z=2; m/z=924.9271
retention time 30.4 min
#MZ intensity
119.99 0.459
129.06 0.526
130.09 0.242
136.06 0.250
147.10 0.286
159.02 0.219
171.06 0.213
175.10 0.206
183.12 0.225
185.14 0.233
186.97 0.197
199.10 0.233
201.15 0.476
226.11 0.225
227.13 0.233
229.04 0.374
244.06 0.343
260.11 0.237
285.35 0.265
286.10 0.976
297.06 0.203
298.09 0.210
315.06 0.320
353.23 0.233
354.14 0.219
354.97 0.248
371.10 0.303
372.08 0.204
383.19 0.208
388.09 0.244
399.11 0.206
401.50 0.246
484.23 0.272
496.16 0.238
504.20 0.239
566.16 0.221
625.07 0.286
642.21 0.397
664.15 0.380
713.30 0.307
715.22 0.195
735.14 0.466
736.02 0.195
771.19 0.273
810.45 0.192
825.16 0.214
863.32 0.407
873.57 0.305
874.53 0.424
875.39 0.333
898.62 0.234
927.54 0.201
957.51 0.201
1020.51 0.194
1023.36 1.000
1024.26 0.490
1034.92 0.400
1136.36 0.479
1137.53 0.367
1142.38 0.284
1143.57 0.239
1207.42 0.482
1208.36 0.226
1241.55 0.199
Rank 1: DLGLNEALC(cam)QAC(cam)DELK - secure, 99%
PTMs: carbamidomethylation on C9 and carbamidomethylation on C12
Elemental formula: C75H125N21O29S2
Mass error: +0.2 ppm
Explained intensity: 45%
Order not shown by the fragments: D1-L2, N5-E6, D13-E14
Peak assignments: y1-H2O (129.06), y1 (147.10), a2 (201.15), b2 (229.04), y2 (260.11), b3 (286.10), b4 (399.11), b5-NH3 (496.16), y4 (504.20), b6 (642.21), y5 (664.15), b7 (713.30), y6 (735.14), y6 13C (736.02), y7 (863.32), y8 (1023.36), y8 13C (1024.26), y9 (1136.36), y9 13C (1137.53), y10 (1207.42), y10 13C (1208.36)

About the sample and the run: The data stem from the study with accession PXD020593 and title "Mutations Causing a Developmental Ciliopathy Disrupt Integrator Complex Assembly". The study covers Drosophila melanogaster and Homo sapiens. Sample details: strain: S2. The digest was prepared with trypsin. MS used: Orbitrap Fusion. The fragment scans are low resolution (about ±0.5 m/z).